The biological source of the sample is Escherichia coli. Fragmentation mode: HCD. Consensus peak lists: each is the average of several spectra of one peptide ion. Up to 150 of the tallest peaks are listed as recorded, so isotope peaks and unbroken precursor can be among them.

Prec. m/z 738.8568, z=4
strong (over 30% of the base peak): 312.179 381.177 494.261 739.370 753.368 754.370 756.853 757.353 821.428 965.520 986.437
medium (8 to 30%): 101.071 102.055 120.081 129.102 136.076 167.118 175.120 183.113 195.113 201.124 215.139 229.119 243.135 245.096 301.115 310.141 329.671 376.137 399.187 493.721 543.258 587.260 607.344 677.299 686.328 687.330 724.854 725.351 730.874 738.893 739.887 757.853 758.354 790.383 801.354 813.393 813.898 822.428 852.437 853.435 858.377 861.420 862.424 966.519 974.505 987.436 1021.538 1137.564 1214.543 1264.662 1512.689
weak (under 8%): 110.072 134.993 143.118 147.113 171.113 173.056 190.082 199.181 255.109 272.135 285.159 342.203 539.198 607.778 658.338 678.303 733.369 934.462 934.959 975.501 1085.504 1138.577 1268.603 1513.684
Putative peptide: DRPM(+15.99)AVN(+0.98)GQVEILPM(+15.99)MYLALSYDHR
Reliability: 0.75
Other contenders: DRPM(+15.99)AVN(+0.98)GQVEILPMM(+15.99)YLALSYDHR [0.20]
Source protein: Dihydrolipoyllysine-residue succinyltransferase component of 2-oxoglutarate dehydrogenase complex (sucB, P0AFG6)
Fragment matches under the best match:
101.07	imm. Q
102.06	imm. E
110.07	imm. H
136.08	imm. Y
175.12	y1
255.11	b2-NH3
272.14	b2
285.16	int. GQV
301.12	int. N(+0.98)GQ
312.18	y2
342.20	int. VEI
376.14	int. PM(+15.99)M
493.72	b9^2+
539.20	int. PM(+15.99)MY
543.26	b10^2+
587.26	b5
607.78	b11^2+
658.34	a6
677.30	y5
678.30	y5 iso1
686.33	b6
687.33	b6 iso1
724.85	y12-CH4SO^2+
725.35	y12-CH4SO^2+ iso1
756.85	y12^2+
757.35	y12^2+ iso1
757.85	y12^2+ iso2
758.35	y12^2+ iso3
790.38	y6
801.35	b7
813.39	y13^2+
813.90	y13^2+ iso1
858.38	b8
861.42	y7
862.42	y7 iso1
934.46	y15^2+
934.96	y15^2+ iso1
974.51	y8
975.50	y8 iso1
986.44	b9
987.44	b9 iso1
1085.50	b10
1137.56	y9
1138.58	y9 iso1
1214.54	b11
1268.60	y10
1512.69	y12
1513.68	y12 iso1